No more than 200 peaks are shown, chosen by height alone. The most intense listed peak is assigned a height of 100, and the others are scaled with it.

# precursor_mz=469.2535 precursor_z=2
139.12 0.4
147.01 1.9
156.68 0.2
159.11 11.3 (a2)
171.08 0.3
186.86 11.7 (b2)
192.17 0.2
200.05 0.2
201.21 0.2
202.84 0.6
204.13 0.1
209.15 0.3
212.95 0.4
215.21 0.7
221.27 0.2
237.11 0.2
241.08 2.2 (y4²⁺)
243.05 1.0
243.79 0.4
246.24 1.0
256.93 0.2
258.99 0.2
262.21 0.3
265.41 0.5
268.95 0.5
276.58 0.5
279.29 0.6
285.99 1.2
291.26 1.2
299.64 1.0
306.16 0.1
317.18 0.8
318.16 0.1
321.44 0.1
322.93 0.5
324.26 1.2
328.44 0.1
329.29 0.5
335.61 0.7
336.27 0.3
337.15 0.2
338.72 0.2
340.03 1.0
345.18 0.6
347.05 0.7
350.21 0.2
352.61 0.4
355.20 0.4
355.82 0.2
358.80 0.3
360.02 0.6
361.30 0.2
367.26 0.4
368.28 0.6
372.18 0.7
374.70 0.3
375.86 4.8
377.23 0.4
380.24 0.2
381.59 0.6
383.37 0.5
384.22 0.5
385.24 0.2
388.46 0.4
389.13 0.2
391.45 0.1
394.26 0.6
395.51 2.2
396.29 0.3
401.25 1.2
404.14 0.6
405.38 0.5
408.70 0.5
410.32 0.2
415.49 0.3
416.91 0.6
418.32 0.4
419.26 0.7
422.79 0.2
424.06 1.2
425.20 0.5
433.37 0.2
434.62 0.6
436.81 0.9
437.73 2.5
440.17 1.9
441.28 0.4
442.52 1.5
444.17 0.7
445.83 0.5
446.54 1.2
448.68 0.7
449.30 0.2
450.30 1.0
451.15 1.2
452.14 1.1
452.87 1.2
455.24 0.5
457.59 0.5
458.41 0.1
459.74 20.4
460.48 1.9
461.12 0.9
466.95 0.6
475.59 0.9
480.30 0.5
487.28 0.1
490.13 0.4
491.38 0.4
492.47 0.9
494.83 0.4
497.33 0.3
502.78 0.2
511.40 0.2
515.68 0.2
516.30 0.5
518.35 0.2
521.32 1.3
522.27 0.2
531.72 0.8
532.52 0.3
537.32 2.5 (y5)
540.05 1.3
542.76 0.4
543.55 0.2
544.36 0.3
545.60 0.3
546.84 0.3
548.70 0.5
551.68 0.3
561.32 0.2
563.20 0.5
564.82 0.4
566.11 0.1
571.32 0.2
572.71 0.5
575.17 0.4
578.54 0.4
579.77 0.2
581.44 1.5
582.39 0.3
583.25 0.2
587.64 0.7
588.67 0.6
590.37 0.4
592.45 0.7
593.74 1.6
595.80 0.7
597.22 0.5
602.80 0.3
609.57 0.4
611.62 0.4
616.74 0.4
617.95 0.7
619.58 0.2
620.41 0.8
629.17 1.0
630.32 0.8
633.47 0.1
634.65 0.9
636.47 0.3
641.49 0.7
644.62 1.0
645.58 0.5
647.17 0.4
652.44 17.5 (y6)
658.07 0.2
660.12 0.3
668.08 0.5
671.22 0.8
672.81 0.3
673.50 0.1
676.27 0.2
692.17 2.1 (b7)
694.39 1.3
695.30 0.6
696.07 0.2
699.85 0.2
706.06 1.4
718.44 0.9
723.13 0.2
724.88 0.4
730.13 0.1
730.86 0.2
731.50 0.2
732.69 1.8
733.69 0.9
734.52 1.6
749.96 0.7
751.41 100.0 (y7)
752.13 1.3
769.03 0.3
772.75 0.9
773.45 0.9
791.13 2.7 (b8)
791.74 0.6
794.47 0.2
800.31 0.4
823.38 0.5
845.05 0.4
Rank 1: SVVDGYAVK
Confidence: 99%
Mods: none; Calculated monoisotopic mass: 936.4916 Da; Error: +0.9 ppm; Share of listed intensity explained: 53%; Bonds covered: 6 of 8

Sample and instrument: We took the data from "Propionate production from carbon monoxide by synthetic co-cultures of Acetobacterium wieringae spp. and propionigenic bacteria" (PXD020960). The study covers Acetobacterium wieringae and Anaerotignum neopropionicum DSM 3847. Sample conditions: strain: Acetobacterium wieringae strain JM + Anaerotignum neopropionicum DSM 3847; material: cell pellet; treatment: carbon monoxide with 20 mM acetate; medium: basal medium with 1 mM formate, 0.1 g/L yeast extract, 20 mM acetate, CO/N2/CO2 (50:30:20) headspace; time: day 15; extract: SDS lysate, in-gel trypsin digest; fraction: gel slice 2. Proteins were digested with trypsin. These are CID spectra acquired on LTQ Orbitrap. The fragment scans are low resolution (about ±0.5 m/z).